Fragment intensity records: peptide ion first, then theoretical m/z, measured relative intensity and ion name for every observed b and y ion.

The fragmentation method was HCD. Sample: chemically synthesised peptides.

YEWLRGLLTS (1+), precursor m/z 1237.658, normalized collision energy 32
945.5516 -- 100.0 y8,
748.3777 -- 71.1 b5,
479.1925 -- 55.5 b3,
1132.6150 -- 35.1 b9,
293.1132 -- 27.5 b2,
1031.5673 -- 14.7 b8,
646.3882 -- 14.6 y6,
805.3992 -- 11.3 b6,
592.2766 -- 9.8 b4,
918.4832 -- 9.4 b7

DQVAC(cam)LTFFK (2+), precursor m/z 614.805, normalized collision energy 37
244.0928 -- 100.0 b2,
886.4492 -- 24.9 y7,
294.1812 -- 23.9 y2,
441.2496 -- 22.6 y3,
542.2973 -- 19.9 y4,
815.4120 -- 13.9 y6,
147.1128 -- 13.6 y1,
985.5176 -- 11.5 y8,
655.3813 -- 10.9 y5,
343.1612 -- 10.3 b3,
414.1983 -- 2.3 b4,
408.2097 -- 0.5 y6^2

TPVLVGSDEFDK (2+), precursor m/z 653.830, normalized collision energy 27
797.3312 -- 100.0 y7,
896.3996 -- 87.6 y8,
298.1761 -- 63.5 b3,
1009.4836 -- 60.5 y9,
411.2602 -- 53.6 b4,
603.3060 -- 36.1 y11^2,
199.1077 -- 28.2 b2,
510.3286 -- 26.9 b5,
1108.5521 -- 23.8 y10,
740.3098 -- 12.2 y6,
538.2507 -- 9.7 y4,
262.1397 -- 7.9 y2,
409.2082 -- 7.6 y3,
147.1128 -- 5.6 y1,
567.3501 -- 2.9 b6,
554.7797 -- 2.9 y10^2,
769.4091 -- 2.5 b8,
898.4517 -- 2.0 b9,
448.7034 -- 2.0 y8^2,
1205.6049 -- 1.8 y11,
1160.5470 -- 1.7 b11,
505.2455 -- 1.1 y9^2,
1045.5200 -- 1.0 b10

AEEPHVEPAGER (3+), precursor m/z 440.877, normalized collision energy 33
447.7250 -- 100.0 y8^2,
529.2729 -- 92.2 y5,
496.2514 -- 90.7 y9^2,
658.3155 -- 56.6 y6,
201.0870 -- 51.3 b2,
757.3839 -- 45.8 y7,
175.1190 -- 20.0 y1,
265.1401 -- 18.8 y5^2,
361.1830 -- 17.7 y3,
625.2940 -- 16.7 y11^2,
432.2201 -- 15.6 y4,
894.4428 -- 11.2 y8,
560.7727 -- 6.5 y10^2,
564.2413 -- 4.6 b5,
792.3522 -- 3.2 b7,
991.4955 -- 3.0 y9,
181.0951 -- 2.8 y3^2,
663.3097 -- 2.3 b6,
330.1296 -- 1.9 b3,
282.6243 -- 1.2 b5^2,
396.6798 -- 1.1 b7^2,
304.1616 -- 1.1 y2

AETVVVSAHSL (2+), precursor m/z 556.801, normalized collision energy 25
712.3988 -- 100.0 y7,
613.3304 -- 80.5 y6,
201.0870 -- 72.3 b2,
514.2620 -- 60.3 y5,
302.1347 -- 56.7 b3,
401.2031 -- 34.0 b4,
912.5149 -- 32.6 y9,
356.1928 -- 25.1 y3,
811.4672 -- 23.0 y8,
500.2715 -- 21.6 b5,
427.2299 -- 13.9 y4,
456.7611 -- 9.7 y9^2,
219.1339 -- 5.8 y2,
599.3399 -- 5.0 b6,
356.7030 -- 4.6 y7^2,
110.0706 -- 2.4 immonium H,
406.2372 -- 1.6 y8^2,
521.2824 -- 1.4 y10^2,
132.1019 -- 1.2 y1,
491.2536 -- 1.1 b10^2,
686.3719 -- 1.0 b7,
1041.5575 -- 0.5 y10,
981.5000 -- 0.4 b10,
307.1689 -- 0.2 y6^2

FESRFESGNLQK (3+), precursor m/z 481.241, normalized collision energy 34
583.3016 -- 100.0 y10^2,
647.8229 -- 79.2 y11^2,
147.1128 -- 56.1 y1,
277.1183 -- 17.6 b2,
275.1714 -- 14.9 y2,
646.3519 -- 14.6 y6,
520.2514 -- 13.3 b4,
559.3198 -- 12.3 y5,
775.3945 -- 5.7 y7,
388.2554 -- 5.5 y3,
796.3624 -- 5.2 b6

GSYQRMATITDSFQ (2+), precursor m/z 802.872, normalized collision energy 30
147.0764 -- 100.0 y1,
294.1448 -- 54.3 y2,
1008.4931 -- 42.6 b9,
1224.5677 -- 34.1 b11,
794.3614 -- 23.8 b7,
1311.5997 -- 23.2 b12,
895.4091 -- 21.7 b8,
1458.6682 -- 21.2 b13,
1109.5408 -- 13.4 b10,
597.2515 -- 11.6 y5,
592.2838 -- 9.1 b5,
381.1768 -- 7.7 y3,
723.3243 -- 7.0 b6,
555.2740 -- 5.7 b10^2,
448.2082 -- 4.3 b8^2,
656.3035 -- 4.2 b12^2,
710.3356 -- 3.3 y6,
612.7875 -- 2.9 b11^2,
504.7502 -- 2.4 b9^2,
1169.5619 -- 2.3 y10,
811.3832 -- 2.1 y7,
496.2038 -- 1.9 y4,
1297.6205 -- 1.2 y11,
436.1827 -- 0.8 b4

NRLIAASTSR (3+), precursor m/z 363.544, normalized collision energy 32
384.2354 -- 100.0 b3,
450.2307 -- 94.3 y4,
363.1987 -- 87.0 y3,
271.1513 -- 84.3 b2,
497.3195 -- 76.9 b4,
568.3566 -- 65.6 b5,
175.1190 -- 61.1 y1,
521.2678 -- 57.3 y5,
592.3049 -- 31.6 y6,
262.1510 -- 29.5 y2,
639.3937 -- 11.2 b6,
249.1634 -- 2.0 b4^2,
225.6190 -- 1.8 y4^2,
192.6213 -- 1.3 b3^2

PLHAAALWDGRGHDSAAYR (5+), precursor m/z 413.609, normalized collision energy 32
409.2194 -- 100.0 y3,
480.2565 -- 88.3 y4,
695.8160 -- 85.3 y12^2,
348.2030 -- 71.7 b3,
602.7763 -- 71.0 y11^2,
567.2885 -- 69.7 y5,
545.2629 -- 69.5 y10^2,
175.1190 -- 50.9 y1,
338.1823 -- 49.6 y2,
561.3143 -- 48.2 b6,
419.2401 -- 32.0 b4,
490.2773 -- 31.1 b5,
682.3155 -- 27.8 y6,
363.8443 -- 24.2 y10^3,
752.3580 -- 23.3 y13^2,
210.1237 -- 21.3 b4^2,
245.6423 -- 21.2 b5^2,
674.3984 -- 20.6 b7,
174.6051 -- 16.8 b3^2,
281.1608 -- 12.9 b6^2,
787.8766 -- 8.8 y14^2,
211.1441 -- 8.0 b2,
876.3959 -- 6.6 y8,
461.5741 -- 5.6 b13^3,
488.2560 -- 5.5 b9^2,
341.6614 -- 3.8 y6^2

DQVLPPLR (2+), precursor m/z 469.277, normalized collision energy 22
482.3085 -- 100.0 y4,
343.1612 -- 62.6 b3,
244.0928 -- 61.6 b2,
595.3926 -- 42.7 y5,
694.4610 -- 33.8 y6,
456.2453 -- 19.5 b4,
241.6579 -- 2.6 y4^2,
385.2558 -- 1.8 y3,
175.1190 -- 0.9 y1,
411.7634 -- 0.7 y7^2,
298.2000 -- 0.6 y5^2,
347.7342 -- 0.5 y6^2,
553.2980 -- 0.3 b5,
288.2030 -- 0.2 y2,
763.4349 -- 0.1 b7

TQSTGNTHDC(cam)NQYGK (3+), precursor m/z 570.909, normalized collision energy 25
741.3073 -- 100.0 y13^2,
230.1135 -- 21.8 b2,
697.7913 -- 10.6 y12^2,
647.2675 -- 7.2 y11^2,
884.3567 -- 1.9 y7,
805.3366 -- 1.7 y14^2,
317.1456 -- 1.5 b3,
204.1343 -- 1.4 y2,
618.7567 -- 1.2 y10^2,
1021.4156 -- 0.8 y8,
561.7353 -- 0.7 y9^2,
367.1976 -- 0.6 y3,
769.3298 -- 0.6 y6

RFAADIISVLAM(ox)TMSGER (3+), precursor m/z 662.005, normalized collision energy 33
674.3621 -- 100.0 b6,
561.2780 -- 62.6 b5,
898.3757 -- 61.6 y8,
874.4781 -- 55.2 b8,
680.3032 -- 53.2 y6,
175.1190 -- 47.4 y1,
973.5466 -- 43.6 b9,
827.3386 -- 39.5 y7,
768.8993 -- 39.4 b14^2,
448.2150 -- 35.1 y4,
579.2555 -- 34.2 y5,
1011.4598 -- 33.9 y9,
787.4461 -- 32.0 b7,
361.1830 -- 23.1 y3,
1197.5602 -- 20.1 y11,
437.7427 -- 17.9 b8^2,
394.2267 -- 9.0 b7^2,
1157.6677 -- 7.9 b11

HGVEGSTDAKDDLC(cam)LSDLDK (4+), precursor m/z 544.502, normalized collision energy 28
577.2828 -- 100.0 y5,
690.3668 -- 72.1 y6,
606.7600 -- 68.9 b12^2,
663.3021 -- 26.0 b13^2,
549.2465 -- 23.8 b11^2,
490.2508 -- 21.7 y4,
850.3975 -- 20.0 y7,
854.3639 -- 18.6 b9,
375.2238 -- 17.8 y3,
754.3509 -- 17.8 y13^2,
480.2201 -- 17.6 b5,
262.1397 -- 16.3 y2,
147.1128 -- 15.8 y1,
567.2521 -- 12.8 b6,
425.7024 -- 12.5 y7^2,
696.8374 -- 11.1 y12^2,
783.3268 -- 11.1 b8,
743.3174 -- 10.5 b14^2,
423.1987 -- 8.9 b4,
294.1561 -- 8.2 b3,
195.0876 -- 5.9 b2,
661.3188 -- 3.1 y11^2,
212.1030 -- 2.8 b4^2,
345.6871 -- 2.7 y6^2,
482.2444 -- 1.8 y8^2,
289.1450 -- 1.7 y5^2

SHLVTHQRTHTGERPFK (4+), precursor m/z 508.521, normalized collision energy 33
225.0982 -- 100.0 b2,
602.9956 -- 79.2 y15^3,
565.3009 -- 32.2 y14^3,
797.9135 -- 29.8 y13^2,
338.1823 -- 26.0 b3,
532.2781 -- 24.2 y13^3,
678.8602 -- 20.0 y11^2,
498.5955 -- 19.5 y12^3,
147.1128 -- 18.7 y1,
733.3992 -- 15.0 y6,
747.3896 -- 13.4 y12^2,
417.7271 -- 12.1 y7^2,
834.4468 -- 11.0 y7,
628.9907 -- 9.2 b16^3,
599.3154 -- 9.0 b10^2,
847.4477 -- 6.7 y14^2,
452.9092 -- 5.7 y11^3